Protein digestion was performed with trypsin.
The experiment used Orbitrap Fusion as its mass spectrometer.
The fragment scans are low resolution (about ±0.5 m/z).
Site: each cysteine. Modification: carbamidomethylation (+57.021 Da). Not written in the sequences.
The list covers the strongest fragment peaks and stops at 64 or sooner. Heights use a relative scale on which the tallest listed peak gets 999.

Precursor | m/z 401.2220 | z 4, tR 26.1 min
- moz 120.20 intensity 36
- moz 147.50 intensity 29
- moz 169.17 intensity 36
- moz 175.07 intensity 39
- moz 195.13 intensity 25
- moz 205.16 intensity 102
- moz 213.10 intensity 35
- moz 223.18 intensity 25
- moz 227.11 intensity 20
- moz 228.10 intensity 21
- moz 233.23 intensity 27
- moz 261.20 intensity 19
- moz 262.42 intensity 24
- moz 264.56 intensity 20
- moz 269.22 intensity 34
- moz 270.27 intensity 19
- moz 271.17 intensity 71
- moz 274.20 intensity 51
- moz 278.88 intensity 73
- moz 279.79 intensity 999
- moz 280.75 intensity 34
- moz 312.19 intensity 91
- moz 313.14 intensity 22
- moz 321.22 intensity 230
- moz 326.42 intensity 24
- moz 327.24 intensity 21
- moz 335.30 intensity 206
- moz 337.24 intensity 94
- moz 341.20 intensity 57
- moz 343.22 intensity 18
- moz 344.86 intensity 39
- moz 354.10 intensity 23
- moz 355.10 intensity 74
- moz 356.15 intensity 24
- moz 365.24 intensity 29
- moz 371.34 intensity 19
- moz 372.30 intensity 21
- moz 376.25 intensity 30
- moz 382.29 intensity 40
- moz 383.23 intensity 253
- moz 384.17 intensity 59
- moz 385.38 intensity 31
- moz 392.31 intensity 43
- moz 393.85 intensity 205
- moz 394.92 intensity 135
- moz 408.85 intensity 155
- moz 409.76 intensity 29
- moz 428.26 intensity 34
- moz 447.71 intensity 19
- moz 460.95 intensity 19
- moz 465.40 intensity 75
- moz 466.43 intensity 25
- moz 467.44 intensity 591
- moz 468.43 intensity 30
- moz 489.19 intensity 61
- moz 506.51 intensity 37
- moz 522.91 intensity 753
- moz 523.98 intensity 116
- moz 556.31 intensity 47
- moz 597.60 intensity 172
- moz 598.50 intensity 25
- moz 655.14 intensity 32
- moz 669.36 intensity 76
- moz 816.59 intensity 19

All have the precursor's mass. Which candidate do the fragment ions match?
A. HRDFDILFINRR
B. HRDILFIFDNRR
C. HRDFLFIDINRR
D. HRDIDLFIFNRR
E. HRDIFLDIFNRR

C, sequence HRDFLFIDINRR.

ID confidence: 0.99
Fragment assignments: 120.20 (Imm-F), 175.07 (y1), 205.16 (b3(2+)), 279.79 (y4(2+)), 312.19 (y7(3+)), 335.30 (b5(2+)), 337.24 (y5(2+)), 393.85 (y6(2+)), 408.85 (b6(2+)), 465.40 (b7(2+)), 467.44 (y7(2+)), 522.91 (b8(2+)), 556.31 (b4), 597.60 (y9(2+)), 669.36 (b5)